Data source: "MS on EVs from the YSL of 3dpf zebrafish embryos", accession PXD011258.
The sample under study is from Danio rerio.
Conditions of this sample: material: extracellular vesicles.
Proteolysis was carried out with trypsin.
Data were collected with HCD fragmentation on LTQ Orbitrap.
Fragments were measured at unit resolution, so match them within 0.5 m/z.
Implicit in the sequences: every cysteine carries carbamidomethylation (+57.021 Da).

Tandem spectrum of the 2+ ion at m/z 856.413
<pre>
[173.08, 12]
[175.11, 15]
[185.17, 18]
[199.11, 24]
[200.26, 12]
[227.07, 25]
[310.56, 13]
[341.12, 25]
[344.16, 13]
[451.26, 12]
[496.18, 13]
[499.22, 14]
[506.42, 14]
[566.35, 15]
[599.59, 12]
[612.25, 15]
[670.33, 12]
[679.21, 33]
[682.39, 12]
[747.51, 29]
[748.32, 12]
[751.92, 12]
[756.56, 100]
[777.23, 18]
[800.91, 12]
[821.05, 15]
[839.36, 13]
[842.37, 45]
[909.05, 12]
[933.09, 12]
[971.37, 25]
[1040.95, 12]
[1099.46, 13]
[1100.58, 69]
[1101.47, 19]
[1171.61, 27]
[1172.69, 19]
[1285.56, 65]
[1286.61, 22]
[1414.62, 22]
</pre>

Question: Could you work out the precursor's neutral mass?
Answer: The calculation (m/z − 1.00728) × 2 returns 1710.811 Da.

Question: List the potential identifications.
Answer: LSPENAEEYIDYLR
Est. probability: 99%

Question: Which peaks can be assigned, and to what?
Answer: a(2) (173.08); y(1) (175.11); y(3) (451.26); y(4) (566.35); b(6) (612.25); y(5) (679.21); y(12)-H2O^2 (747.51); y(12)^2 (756.56); y(6) (842.37); y(7) (971.37); y(8) (1100.58); y(8) 13C (1101.47); y(9) (1171.61); y(9) 13C (1172.69); y(10) (1285.56); y(10) 13C (1286.61); y(11) (1414.62)

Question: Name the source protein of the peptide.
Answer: Pre-mRNA-splicing factor SYF1 (xab2, Q1LY92), residues 170 to 183.

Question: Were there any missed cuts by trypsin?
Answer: No, none.

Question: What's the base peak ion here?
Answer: The peak at m/z 756.56 is y(12)^2: the last 12 residues (PENAEEYIDYLR), charge 2+.